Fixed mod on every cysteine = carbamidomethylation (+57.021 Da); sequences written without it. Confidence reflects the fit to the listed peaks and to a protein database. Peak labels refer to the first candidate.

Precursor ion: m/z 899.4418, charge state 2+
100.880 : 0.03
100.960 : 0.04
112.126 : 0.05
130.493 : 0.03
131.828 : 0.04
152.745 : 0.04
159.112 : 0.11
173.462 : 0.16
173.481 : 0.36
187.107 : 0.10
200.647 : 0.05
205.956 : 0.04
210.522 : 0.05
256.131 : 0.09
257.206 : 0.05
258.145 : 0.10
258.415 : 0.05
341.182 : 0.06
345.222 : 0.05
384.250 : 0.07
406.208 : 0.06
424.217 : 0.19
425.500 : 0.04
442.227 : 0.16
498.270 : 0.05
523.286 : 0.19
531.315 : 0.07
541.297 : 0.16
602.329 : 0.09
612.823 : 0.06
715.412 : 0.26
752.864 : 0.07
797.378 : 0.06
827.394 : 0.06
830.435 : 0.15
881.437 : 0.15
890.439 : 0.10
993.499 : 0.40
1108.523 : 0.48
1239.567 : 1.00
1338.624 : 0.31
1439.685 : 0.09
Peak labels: y3 at 345.22, y5 at 602.33, y6 at 715.41, y7 at 830.44, y8 at 993.50, y9 at 1108.52, y10 at 1239.57, y11 at 1338.62, y12 at 1439.69, b2 at 187.11, b3 at 258.15, y14-H2O 2+ at 797.38, b4-H2O at 341.18, b5-H2O at 442.23, b6-H2O at 541.30, a2 at 159.11, p-H2O 2+ at 890.44
Call: SVATTVMDYDLEQLGR
Probability: 0.99
Modifications: none; Elemental formula: C76H124N20O28S; Theoretical neutral mass: 1796.8615 Da; Mass error: +4.2 ppm; Share of listed intensity explained: 64%; Bonds covered: 11 of 15; Species: Schizosaccharomyces japonicus; Neutral mass: 1796.869 Da; Order not shown by the fragments: S1-V2, E12-Q13, L14-R16

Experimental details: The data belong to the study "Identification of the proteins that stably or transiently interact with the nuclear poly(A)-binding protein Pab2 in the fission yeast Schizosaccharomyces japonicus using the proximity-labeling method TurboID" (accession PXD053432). Taxon: Schizosaccharomyces japonicus. Recorded for this sample: material: vegetative cells; genotype: Pab2-TurboID fusion; treatment: bait: Pab2-TurboID proximity labeling; extract: streptavidin enrichment of biotinylated proteins. Protein cleavage by trypsin. Mass spectrometer Orbitrap Fusion, fragmentation HCD.